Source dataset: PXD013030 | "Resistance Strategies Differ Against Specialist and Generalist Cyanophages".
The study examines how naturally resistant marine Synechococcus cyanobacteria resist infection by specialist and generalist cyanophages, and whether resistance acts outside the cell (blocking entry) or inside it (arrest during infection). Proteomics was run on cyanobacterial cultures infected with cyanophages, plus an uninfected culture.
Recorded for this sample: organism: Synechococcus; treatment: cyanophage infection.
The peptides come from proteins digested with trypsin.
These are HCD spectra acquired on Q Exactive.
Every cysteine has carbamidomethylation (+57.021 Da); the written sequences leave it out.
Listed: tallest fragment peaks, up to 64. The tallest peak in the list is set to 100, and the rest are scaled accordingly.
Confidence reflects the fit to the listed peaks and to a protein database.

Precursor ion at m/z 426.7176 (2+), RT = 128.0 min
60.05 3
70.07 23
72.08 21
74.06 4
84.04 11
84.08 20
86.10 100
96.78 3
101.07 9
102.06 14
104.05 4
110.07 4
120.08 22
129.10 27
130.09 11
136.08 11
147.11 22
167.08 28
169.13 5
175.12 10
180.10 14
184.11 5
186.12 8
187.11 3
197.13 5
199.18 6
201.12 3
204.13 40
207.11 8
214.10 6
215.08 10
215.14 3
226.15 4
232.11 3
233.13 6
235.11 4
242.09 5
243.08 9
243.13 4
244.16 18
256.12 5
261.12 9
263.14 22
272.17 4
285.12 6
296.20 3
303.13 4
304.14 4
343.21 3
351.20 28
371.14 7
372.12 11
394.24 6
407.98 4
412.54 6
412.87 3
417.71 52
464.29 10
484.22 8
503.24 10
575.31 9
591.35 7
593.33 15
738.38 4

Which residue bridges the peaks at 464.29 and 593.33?
Here the gap is 129.04, a match for glutamate (E) with its residue mass of 129.04.

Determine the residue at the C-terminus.
The residue is lysine (K).

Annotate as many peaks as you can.
84.04 -> E-H2O immonium; 84.08 -> K-NH3 immonium; 86.10 -> L/I immonium; 101.07 -> a1; 102.06 -> E immonium; 104.05 -> M immonium; 120.08 -> F immonium; 129.10 -> y1-H2O; 130.09 -> y1-NH3; 147.11 -> y1; 186.12 -> y2-H2O; 187.11 -> y2-NH3; 204.13 -> y2; 215.14 -> int(EL-CO); 232.11 -> a2; 242.09 -> b2-H2O; 243.08 -> b2-NH3; 243.13 -> int(EL); 351.20 -> y3; 371.14 -> b3-H2O; 372.12 -> b3-NH3; 417.71 -> parent-H2O++; 464.29 -> y4; 484.22 -> b4-H2O; 575.31 -> y5-H2O; 593.33 -> y5

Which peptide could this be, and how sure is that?
QMELFGK 99%

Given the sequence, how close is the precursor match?
That is an error of -0.6 ppm, since the calculated m/z is 426.7178.